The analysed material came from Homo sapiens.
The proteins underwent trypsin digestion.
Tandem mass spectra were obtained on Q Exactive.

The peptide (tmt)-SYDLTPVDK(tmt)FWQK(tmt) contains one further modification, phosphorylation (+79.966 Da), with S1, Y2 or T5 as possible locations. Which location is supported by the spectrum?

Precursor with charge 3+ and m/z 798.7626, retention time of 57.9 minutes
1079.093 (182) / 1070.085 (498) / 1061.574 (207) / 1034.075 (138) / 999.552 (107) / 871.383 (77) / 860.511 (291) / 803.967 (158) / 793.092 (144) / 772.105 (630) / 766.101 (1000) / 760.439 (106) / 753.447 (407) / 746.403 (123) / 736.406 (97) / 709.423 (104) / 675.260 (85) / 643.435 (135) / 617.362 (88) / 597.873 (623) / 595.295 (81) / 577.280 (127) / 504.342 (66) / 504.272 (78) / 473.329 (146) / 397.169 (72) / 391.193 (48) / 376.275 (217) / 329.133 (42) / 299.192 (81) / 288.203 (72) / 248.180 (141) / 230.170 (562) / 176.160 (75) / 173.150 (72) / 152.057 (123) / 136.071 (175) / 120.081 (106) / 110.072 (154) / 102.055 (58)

So it is S1: (tmt)-S(ph)YDLTPVDK(tmt)FWQK(tmt). Modification at S1 explains b1 at 397.169 and y12^2 at 999.552; modification at Y2 does not. The assignment to S1 agrees with y9^2 at 803.967, y10^2 at 860.511 and y12^2 at 999.552, while the assignment to T5 does not.

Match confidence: confident
Ion assignments:
  120.081 imm. F
  230.170 whole tag
  376.275 y1
  397.169 b1
  504.342 y2
  577.280 b3-98
  597.873 y5^2
  675.260 b3
  753.447 y8^2
  766.101 prec-98^3
  793.092 prec-17^3
  803.967 y9^2
  860.511 y10^2
  871.383 b5-18
  999.552 y12^2